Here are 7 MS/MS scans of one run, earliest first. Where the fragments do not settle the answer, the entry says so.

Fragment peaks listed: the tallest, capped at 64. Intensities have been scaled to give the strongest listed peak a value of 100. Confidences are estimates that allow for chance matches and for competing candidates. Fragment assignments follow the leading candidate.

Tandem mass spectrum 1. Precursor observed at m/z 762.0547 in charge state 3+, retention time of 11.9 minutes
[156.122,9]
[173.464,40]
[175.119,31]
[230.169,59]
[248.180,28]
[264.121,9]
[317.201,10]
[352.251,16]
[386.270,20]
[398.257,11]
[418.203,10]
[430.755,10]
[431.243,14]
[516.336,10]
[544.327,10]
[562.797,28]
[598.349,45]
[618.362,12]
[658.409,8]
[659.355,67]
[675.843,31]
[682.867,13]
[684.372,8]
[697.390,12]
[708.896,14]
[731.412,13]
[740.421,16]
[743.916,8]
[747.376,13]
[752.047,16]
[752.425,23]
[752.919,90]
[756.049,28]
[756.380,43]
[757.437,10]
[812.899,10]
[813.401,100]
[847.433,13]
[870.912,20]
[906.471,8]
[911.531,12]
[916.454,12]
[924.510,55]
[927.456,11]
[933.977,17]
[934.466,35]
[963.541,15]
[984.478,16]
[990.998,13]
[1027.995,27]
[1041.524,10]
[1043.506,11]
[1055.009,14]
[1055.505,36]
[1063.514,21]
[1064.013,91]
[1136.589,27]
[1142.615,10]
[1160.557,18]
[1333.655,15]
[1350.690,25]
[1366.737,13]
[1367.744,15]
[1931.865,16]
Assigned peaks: 175.119 = y1+ +R | 418.203 = y3+ +NE | 562.797 = y6++ +YK[TMT6plex]E[Carbamidomethyl] | 1350.690 = y8+ +PE | 675.843 = y8++ | 813.401 = y11++ +TSS | 870.912 = y12++ +D | 927.456 = y13++ +L | 984.478 = y14++ +N | 317.201 = b1+ +[TMT6plex]-S | 431.243 = b2+ +N | 544.327 = b3+ +L | 659.355 = b4+ +D | 847.433 = b6+ +TS | 934.466 = b7+ +S | 1160.557 = b9+ +PE | 933.977 = b12++ +YK[TMT6plex]E[Carbamidomethyl] | 990.998 = b13++ +N | 1333.655 = y8-NH3+ | 916.454 = b7-H2O+ | 516.336 = a3+ | 906.471 = a7+ | 756.049 = parent-H2O+++ | 756.380 = parent-NH3+++ | 230.169 = cleaved tag
Candidates: {"[TMT6plex]-SNLDTSSPEYK[TMT6plex]E[Carbamidomethyl]NER": "70%"}
Observed mass: 2283.142 Da

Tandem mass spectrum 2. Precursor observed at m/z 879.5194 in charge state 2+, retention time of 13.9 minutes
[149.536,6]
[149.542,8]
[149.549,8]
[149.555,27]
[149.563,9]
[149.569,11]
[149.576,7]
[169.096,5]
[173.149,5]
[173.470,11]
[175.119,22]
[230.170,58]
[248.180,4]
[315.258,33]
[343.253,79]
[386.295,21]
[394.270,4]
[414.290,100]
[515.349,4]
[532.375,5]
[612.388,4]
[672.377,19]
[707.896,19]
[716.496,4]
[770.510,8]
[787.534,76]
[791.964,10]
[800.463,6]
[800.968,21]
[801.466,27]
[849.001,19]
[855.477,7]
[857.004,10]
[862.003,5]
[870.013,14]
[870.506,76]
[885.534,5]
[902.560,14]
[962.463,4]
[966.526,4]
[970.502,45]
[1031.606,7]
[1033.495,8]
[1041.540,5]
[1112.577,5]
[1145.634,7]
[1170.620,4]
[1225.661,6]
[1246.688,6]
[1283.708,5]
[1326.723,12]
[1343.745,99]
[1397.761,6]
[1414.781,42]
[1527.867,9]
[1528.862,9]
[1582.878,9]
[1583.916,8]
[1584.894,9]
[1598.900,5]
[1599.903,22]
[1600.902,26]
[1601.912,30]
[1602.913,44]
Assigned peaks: 175.119 = y1+ +R | 532.375 = y2+ +K[TMT6plex] | 716.496 = y4+ +AI | 787.534 = y5+ +A | 902.560 = y6+ +D | 1031.606 = y7+ +E | 1246.688 = y9+ +TN | 1343.745 = y10+ +P | 672.377 = y10++ | 1414.781 = y11+ +A | 707.896 = y11++ | 343.253 = b1+ +[TMT6plex]-L | 414.290 = b2+ +A | 612.388 = b4+ +PT | 855.477 = b6+ +NE | 970.502 = b7+ +D | 1041.540 = b8+ +A | 1112.577 = b9+ +A | 1225.661 = b10+ +I | 791.964 = b11++ +K[TMT6plex] | 515.349 = y2-NH3+ | 770.510 = y5-NH3+ | 885.534 = y6-NH3+ | 1326.723 = y10-NH3+ | 1397.761 = y11-NH3+ | 315.258 = a1+ | 386.295 = a2+ | 870.013 = parent-H2O++ | 870.506 = parent-NH3++ | 169.096 = int. AP | 230.170 = cleaved tag
Candidates: {"[TMT6plex]-LAPTNEDAAIK[TMT6plex]R via the M+1 peak": "99%"}
Molecular formula: C71[13C]8H135N19[15N]2O23
Theoretical neutral mass: 1756.0249 Da
Bond coverage: 11 of 11
Observed mass: 1757.024 Da (M+1 peak)

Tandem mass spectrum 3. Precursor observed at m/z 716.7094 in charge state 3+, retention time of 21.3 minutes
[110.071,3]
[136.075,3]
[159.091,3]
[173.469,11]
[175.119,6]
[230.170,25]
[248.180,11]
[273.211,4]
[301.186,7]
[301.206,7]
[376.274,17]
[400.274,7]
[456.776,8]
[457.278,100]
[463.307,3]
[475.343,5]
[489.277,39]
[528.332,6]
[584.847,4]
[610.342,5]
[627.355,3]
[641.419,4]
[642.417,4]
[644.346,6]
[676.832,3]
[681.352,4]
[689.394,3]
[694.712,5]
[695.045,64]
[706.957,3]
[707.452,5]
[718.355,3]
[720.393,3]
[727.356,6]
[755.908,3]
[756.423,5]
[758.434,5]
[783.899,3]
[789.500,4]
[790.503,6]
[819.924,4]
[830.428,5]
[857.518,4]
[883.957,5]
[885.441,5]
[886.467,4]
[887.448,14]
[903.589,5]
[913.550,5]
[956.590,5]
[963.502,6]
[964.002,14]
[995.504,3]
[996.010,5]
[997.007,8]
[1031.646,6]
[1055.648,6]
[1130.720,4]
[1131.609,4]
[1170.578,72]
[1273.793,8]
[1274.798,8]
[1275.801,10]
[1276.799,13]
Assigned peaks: 175.119 = y1+ +R | 644.346 = y6+ | 830.428 = y7+ +W | 887.448 = y8+ +G | 1170.578 = y10+ +PW | 489.277 = b4++ | 913.550 = b4-CH4SO+ | 695.045 = parent-CH4SO+++ | 159.091 = imm(W) | 230.170 = cleaved tag
Candidates: {"[TMT6plex]-M[Oxidation]K[TMT6plex]QDPWGWAQAQAR via the M+1 peak": "65%"}
Observed mass: 2147.106 Da (M+1 peak)

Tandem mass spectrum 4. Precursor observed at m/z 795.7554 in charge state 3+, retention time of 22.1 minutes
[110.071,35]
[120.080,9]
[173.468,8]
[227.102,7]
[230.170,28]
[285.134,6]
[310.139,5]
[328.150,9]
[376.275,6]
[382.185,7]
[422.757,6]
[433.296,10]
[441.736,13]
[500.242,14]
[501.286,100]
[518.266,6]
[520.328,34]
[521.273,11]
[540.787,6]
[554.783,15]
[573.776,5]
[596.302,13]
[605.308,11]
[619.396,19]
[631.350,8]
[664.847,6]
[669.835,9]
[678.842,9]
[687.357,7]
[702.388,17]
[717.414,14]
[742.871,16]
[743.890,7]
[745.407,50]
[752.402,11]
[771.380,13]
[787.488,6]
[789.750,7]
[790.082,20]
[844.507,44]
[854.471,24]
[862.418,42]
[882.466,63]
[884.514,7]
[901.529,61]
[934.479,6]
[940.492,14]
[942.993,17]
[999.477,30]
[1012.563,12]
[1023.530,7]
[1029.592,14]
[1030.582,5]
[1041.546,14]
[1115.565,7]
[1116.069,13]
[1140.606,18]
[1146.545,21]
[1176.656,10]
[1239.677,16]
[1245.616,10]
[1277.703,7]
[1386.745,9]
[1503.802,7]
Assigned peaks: none made
Candidates: no reliable match
Observed mass: 2384.244 Da

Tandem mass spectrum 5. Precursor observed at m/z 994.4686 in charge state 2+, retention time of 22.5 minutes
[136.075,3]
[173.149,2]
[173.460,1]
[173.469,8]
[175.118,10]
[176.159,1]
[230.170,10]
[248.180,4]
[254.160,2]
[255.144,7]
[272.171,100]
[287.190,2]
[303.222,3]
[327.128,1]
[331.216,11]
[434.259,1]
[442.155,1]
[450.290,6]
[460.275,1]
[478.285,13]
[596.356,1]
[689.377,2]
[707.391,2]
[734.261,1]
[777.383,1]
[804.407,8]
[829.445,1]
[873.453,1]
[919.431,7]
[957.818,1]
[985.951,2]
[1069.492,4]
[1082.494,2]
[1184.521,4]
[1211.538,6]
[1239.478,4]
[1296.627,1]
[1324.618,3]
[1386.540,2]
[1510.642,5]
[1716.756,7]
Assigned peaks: 175.118 = y1+ +R | 272.171 = y2+ +P | 777.383 = y6+ | 1069.492 = y8+ +YE | 1184.521 = y9+ +D | 1510.642 = y13+ | 331.216 = b1+ +[TMT6plex]-T | 478.285 = b2+ +F | 689.377 = b5+ +PGG | 804.407 = b6+ +N[Deamidated] | 919.431 = b7+ +D | 1082.494 = b8+ +Y | 1211.538 = b9+ +E | 1324.618 = b10+ +I | 1716.756 = b13+ +YND | 254.160 = y2-H2O+ | 255.144 = y2-NH3+ | 460.275 = b2-H2O+ | 303.222 = a1+ | 450.290 = a2+ | 1296.627 = a10+ | 985.951 = parent-NH3++ | 327.128 = int. NDP | 442.155 = int. PGGN[Deamidated]D | 136.075 = imm(Y) | 230.170 = cleaved tag
Candidates: {"[TMT6plex]-TFPGGN[Deamidated]DYEIYNDPR": "99%"}
Molecular formula: C86[13C]4H127N20[15N]O30
Theoretical neutral mass: 1986.9162 Da
Bond coverage: 10 of 14
Observed mass: 1986.923 Da

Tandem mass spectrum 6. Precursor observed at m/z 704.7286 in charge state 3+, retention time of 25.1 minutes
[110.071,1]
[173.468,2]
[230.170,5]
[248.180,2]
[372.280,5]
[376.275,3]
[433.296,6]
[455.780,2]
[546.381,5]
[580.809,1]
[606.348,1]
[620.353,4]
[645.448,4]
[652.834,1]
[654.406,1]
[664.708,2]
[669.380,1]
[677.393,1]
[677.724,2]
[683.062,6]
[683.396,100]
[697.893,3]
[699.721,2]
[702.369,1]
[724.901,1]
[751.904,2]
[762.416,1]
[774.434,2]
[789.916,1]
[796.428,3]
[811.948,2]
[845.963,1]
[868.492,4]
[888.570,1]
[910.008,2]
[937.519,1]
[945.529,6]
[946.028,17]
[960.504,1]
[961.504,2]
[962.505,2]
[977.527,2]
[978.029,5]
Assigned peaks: 376.275 = y1+ +K[TMT6plex] | 433.296 = y2+ +G | 546.381 = y3+ +I | 645.448 = y4+ +V | 888.570 = y7+ +GSV | 697.893 = y12++ | 762.416 = y13++ +E | 811.948 = y14++ +V | 868.492 = y15++ +I | 960.504 = b7+ | 654.406 = b4-CH4SO+ | 683.396 = parent-CH4SO+++ | 230.170 = cleaved tag
Candidates: {"[TMT6plex]-M[Oxidation]IVENAGLEGSVVIGK[TMT6plex], carrying a sodium ion in place of a proton (+21.982 Da) at an undetermined site": "40%"}
Observed mass: 2111.164 Da

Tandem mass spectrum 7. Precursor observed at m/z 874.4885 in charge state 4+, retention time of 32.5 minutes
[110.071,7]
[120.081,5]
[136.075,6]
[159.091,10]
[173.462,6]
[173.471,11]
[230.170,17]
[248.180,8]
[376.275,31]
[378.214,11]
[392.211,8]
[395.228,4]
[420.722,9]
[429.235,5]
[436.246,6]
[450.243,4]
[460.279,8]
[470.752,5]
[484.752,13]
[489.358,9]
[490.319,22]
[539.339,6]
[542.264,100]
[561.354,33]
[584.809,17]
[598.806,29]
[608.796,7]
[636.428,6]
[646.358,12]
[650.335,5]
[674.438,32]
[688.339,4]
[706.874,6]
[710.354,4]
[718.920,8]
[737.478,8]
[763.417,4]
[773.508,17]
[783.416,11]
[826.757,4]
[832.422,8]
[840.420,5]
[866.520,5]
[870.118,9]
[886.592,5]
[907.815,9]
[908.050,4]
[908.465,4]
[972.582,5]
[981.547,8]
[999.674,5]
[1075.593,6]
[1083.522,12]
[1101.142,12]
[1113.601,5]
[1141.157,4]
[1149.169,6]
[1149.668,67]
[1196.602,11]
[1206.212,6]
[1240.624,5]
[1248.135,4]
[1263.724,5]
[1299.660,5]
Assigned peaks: 376.275 = y1+ +K[TMT6plex] | 490.319 = y2+ +N | 561.354 = y3+ +A | 674.438 = y4+ +L | 773.508 = y5+ +V | 886.592 = y6+ +L | 999.674 = y7+ +L | 908.050 = y12++ | 972.582 = y13++ +E | 1101.142 = y16++ +GSL | 1149.668 = y17++ +P | 1206.212 = y18++ +L | 1263.724 = y19++ +D | 460.279 = b2+ +[TMT6plex]-MV | 646.358 = b3+ +W | 783.416 = b4+ +H | 392.211 = b4++ | 420.722 = b5++ +G | 484.752 = b6++ +Q | 1083.522 = b7+ +D | 542.264 = b7++ | 1196.602 = b8+ +L | 598.806 = b8++ | 840.420 = b13++ | 1248.135 = b18++ | 832.422 = b18+++ | 870.118 = b19+++ +L | 907.815 = b20+++ +L | 1141.157 = y17-NH3++ | 710.354 = b11-H2O++ | 429.235 = int. SLEV | 110.071 = imm(H) | 159.091 = imm(W) | 230.170 = cleaved tag
Candidates: {"[TMT6plex]-MVWHGQDLPGSLEVK[TMT6plex]EDDLLVLANK[TMT6plex] via the M+1 peak": "99%"}
Molecular formula: C149[13C]12H260N35[15N]3O45S
Theoretical neutral mass: 3492.9259 Da
Bond coverage: 17 of 24
Observed mass: 3493.925 Da (M+1 peak)

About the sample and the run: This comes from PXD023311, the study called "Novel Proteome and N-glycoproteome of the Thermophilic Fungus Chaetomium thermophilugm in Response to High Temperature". The sample was sourced from Thermochaetoides thermophila. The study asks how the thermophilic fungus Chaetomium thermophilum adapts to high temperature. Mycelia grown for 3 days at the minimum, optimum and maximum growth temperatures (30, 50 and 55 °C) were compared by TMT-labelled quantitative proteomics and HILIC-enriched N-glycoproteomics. The sample: strain: CGMCC 3.17990; material: mycelium; medium: CCM medium; time: 3 days growth; temperature: 30, 50 and 55 °C mixed in one TMT set; fraction: 4. The protein sample was treated with trypsin for digestion. Precursors were fragmented using HCD; instrument: Q Exactive Plus.